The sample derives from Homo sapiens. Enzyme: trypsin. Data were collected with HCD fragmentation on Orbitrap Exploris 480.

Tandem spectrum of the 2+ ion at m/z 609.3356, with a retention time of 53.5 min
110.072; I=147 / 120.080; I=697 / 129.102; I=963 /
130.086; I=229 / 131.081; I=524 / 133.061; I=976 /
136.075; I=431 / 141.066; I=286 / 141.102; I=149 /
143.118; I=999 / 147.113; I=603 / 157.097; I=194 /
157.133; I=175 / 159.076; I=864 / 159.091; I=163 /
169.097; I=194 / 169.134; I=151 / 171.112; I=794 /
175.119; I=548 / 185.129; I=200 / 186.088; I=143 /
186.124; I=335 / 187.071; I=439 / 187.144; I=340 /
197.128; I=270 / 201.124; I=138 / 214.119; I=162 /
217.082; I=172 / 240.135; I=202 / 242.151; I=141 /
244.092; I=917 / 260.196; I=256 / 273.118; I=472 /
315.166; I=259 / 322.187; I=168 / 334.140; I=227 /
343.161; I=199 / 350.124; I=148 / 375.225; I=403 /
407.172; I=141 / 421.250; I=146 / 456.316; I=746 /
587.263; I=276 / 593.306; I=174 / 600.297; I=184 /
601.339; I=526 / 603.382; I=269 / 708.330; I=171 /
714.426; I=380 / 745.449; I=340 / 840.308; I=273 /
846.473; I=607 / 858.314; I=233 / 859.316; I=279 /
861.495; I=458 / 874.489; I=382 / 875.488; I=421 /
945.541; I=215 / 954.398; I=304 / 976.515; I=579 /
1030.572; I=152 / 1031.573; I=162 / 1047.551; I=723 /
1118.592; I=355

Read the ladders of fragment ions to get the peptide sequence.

A neutral mass of 1216.657 Da follows from the precursor at m/z 609.3356 with charge 2+.

y-ion series, C-terminus onward, starting at 19.018 (water plus a proton):
y1 175.119: +156.101 = R
y(n) 601.339: +426.220 = residues not identified by this step
y(n) 714.426: +113.087 = L/I
y(n) 861.495: +147.069 = F
y(n) 976.515: +115.020 = D
y(n) 1047.551: +71.036 = A
y(n) 1118.592: +71.041 = A
The gap from the last y ion to the whole peptide (MH+) is 99.07, which corresponds to V

From a start of one proton (1.007), the b ions read from the N-terminal end:
b2 171.112: +170.105 = a gap that may be A + V, or G + L/I (this step gives no order)
b3 242.151: +71.039 = A

These singly charged ions give only part of the sequence: VAADFL<426.220>R. Read L as L or I.

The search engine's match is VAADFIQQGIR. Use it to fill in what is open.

426.220 Da is QQGI, whose residues add up to 426.223.
The whole peptide comes to 1216.656 Da, against 1216.657 measured.

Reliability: confident, 99%
Identified fragments:
175.119 → y1 +R
601.339 → y5
714.426 → y6 +I
861.495 → y7 +F
976.515 → y8 +D
1047.551 → y9 +A
1118.592 → y10 +A
171.112 → b2 +VA
242.151 → b3 +A
143.118 → a2
334.140 → internal ADF
120.080 → imm. F